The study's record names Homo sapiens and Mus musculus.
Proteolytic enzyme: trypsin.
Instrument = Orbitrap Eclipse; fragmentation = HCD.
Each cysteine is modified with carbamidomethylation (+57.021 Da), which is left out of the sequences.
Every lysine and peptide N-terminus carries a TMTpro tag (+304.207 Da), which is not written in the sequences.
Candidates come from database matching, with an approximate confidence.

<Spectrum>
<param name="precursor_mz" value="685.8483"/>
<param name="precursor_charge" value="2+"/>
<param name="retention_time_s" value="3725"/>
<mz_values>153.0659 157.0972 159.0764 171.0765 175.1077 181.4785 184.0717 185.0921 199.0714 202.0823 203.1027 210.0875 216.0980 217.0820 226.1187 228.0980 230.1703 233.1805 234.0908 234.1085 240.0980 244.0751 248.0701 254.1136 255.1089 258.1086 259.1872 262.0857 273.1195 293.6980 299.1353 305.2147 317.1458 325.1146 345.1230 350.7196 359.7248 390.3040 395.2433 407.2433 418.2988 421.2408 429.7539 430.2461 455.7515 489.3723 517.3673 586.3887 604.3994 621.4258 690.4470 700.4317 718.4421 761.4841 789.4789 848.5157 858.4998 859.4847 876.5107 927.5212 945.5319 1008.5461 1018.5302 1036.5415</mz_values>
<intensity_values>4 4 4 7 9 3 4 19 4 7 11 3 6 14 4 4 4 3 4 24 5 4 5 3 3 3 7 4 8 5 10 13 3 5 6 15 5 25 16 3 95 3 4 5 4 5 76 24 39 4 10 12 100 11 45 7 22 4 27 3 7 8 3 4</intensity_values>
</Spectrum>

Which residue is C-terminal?
N, that is, asparagine.

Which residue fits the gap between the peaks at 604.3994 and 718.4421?
Here the gap is 114.0427, a match for asparagine (N) with its residue mass of 114.0429.

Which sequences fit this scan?
IVSNASCTTN
Certainty: confident

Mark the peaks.
- 159.08: int AS
- 175.11: int TT-CO
- 184.07: int SN-H2O
- 185.09: int TT-H2O
- 202.08: int SN
- 203.10: int TT
- 216.10: y(2)-H2O
- 217.08: y(2)-NH3
- 234.09: int CT-CO
- 234.11: y(2)
- 244.08: int CT-H2O
- 248.07: int SC
- 255.11: int SNA-H2O
- 262.09: int CT
- 273.12: int SNA
- 305.21: intact tag
- 317.15: y(3)-H2O
- 390.30: a(1)
- 418.30: b(1)
- 489.37: a(2)
- 517.37: b(2)
- 586.39: b(3)-H2O
- 604.40: b(3)
- 690.45: a(4)
- 700.43: b(4)-H2O
- 718.44: b(4)
- 761.48: a(5)
- 789.48: b(5)
- 848.52: a(6)
- 858.50: b(6)-H2O
- 859.48: b(6)-NH3
- 876.51: b(6)
- 1008.55: a(7)
- 1018.53: b(7)-H2O
- 1036.54: b(7)

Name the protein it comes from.
Glyceraldehyde-3-phosphate dehydrogenase, testis-specific (GAPDHS, O14556, Homo sapiens), residues 218 to 227; number of other genes with the same peptide: 5.

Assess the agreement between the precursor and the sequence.
Calculated m/z: 685.8489; error: -0.9 ppm.

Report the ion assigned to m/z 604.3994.
The ion b(3) accounts for m/z 604.3994: the first 3 residues (IVS), charge 1+.

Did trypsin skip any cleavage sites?
Zero missed sites.